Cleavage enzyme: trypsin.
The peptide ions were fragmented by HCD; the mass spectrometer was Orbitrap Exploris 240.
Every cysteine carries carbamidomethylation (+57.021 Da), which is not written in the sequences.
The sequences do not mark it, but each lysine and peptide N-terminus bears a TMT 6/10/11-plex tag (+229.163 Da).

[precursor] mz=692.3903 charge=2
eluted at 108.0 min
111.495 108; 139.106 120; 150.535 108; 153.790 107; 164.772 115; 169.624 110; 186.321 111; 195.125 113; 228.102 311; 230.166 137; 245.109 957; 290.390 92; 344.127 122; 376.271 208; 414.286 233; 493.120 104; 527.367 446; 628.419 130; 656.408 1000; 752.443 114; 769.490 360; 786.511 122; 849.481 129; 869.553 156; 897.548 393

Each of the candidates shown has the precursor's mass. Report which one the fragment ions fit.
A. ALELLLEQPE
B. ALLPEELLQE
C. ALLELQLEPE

Option C.

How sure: 99%
Peak annotations:
230.166 → tag ion
245.109 → y2
414.286 → b2
527.367 → b3
656.408 → b4
769.490 → b5
869.553 → a6
897.548 → b6